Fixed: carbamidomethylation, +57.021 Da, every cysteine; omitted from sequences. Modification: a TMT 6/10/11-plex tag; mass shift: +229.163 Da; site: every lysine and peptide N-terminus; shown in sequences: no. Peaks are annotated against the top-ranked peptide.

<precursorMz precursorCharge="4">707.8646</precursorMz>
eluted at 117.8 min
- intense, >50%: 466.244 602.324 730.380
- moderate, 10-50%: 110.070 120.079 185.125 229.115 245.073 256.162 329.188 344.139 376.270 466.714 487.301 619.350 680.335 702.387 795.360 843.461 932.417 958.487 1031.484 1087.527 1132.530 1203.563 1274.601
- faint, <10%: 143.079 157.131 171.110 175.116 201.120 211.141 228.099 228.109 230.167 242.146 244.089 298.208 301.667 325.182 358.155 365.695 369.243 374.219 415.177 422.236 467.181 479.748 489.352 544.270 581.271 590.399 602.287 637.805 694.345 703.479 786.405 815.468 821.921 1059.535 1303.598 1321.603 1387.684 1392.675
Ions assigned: 175.116 = y1 | 329.188 = y3 | 466.244 = y4 | 581.271 = y5 | 680.335 = y6 | 795.360 = y7 | 932.417 = y8 | 466.714 = y8++ | 1031.484 = y9 | 1132.530 = y10 | 1203.563 = y11 | 602.287 = y11++ | 1274.601 = y12 | 637.805 = y12++ | 1387.684 = y13 | 694.345 = y13++ | 786.405 = y15++ | 821.921 = y16++ | 374.219 = b2 | 487.301 = b3 | 602.324 = b4 | 730.380 = b5 | 843.461 = b6 | 958.487 = b7 | 1087.527 = b8 | 702.387 = a5 | 815.468 = a6 | 1059.535 = a8 | 143.079 = internal AA | 157.131 = internal AL-CO | 171.110 = internal VA | 185.125 = internal AL | 201.120 = internal SL | 229.115 = internal LD | 242.146 = internal QL | 244.089 = internal DQ | 245.073 = internal DE | 256.162 = internal AAL | 298.208 = internal ALI | 344.139 = internal DEV | 358.155 = internal LDE | 369.243 = internal AALI | 415.177 = internal DEVA | 467.181 = internal HDVD | 110.070 = immonium H | 230.167 = whole tag
Candidate peptides:
#1 GSLDQLDEVAALIAATVHDVDHPGR (prob. 99%)
Modifications: only the fixed ones
Elemental formula: C119[13C]4H199N34[15N]O41
Calculated mass: 2827.4667 Da
Precursor error: -13.2 ppm
Matched intensity: 86%
Backbone bonds with an ion: 21 of 24
From protein: High affinity cAMP-specific and IBMX-insensitive 3',5'-cyclic phosphodiesterase 8B (Pde8b, E9Q4S1)
Protein positions: 618-642
Neutral mass: 2827.429 Da
Stretches of unproven order: G1-S2, A11-L12, P23-G24

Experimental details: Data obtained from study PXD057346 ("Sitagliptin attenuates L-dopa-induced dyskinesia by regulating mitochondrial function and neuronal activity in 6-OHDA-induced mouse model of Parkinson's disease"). Sample from Mus musculus. Conditions of this sample: run type: fraction series; material: striatum; mixed conditions: vehicle + L-dopa and sitagliptin + L-dopa; fraction: fraction 05. Digestion protease: trypsin. Run on Orbitrap Exploris 240, fragmented with HCD.